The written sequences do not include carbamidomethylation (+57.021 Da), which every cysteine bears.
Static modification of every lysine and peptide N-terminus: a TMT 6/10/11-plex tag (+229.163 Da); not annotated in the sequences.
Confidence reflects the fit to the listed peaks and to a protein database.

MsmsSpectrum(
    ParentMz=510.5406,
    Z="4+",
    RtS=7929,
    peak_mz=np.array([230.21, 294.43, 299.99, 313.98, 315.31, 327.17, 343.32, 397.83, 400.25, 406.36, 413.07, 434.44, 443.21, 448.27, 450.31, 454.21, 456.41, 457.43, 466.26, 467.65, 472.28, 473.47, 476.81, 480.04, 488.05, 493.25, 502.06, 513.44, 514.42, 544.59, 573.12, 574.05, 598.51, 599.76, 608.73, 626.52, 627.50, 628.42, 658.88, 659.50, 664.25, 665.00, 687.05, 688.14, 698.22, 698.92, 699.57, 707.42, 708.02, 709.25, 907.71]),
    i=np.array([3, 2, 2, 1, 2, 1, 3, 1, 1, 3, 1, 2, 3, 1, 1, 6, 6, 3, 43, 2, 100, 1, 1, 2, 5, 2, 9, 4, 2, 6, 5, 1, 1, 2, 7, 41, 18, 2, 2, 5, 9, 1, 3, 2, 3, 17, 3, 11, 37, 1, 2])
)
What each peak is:
294.43	y4++
343.32	b1+
456.41	b2+
472.28	y11+++
488.05	y7++
513.44	b3+
544.59	y8++
626.52	b4+
627.50	b4+ iso1
707.42	y11++ or y5-NH3+
Call: ILGIPTQLYSHHFQR (confident)
Calculated mass: 2038.1315 Da | Mass error: +0.9 ppm | Matched intensity: 50% | Cleavages seen: 7 of 14 | Taxon: Homo sapiens | Observed mass: 2038.133 Da | Order taken from the database: P5-Q7, Y9-H11, H12-R15

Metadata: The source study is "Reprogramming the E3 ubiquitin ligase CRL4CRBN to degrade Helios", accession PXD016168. The analysed material came from Homo sapiens. The protease here was trypsin. The fragmentation method was CID, and the measurements were made on Orbitrap Fusion Lumos. Fragment tolerance: 0.5 m/z.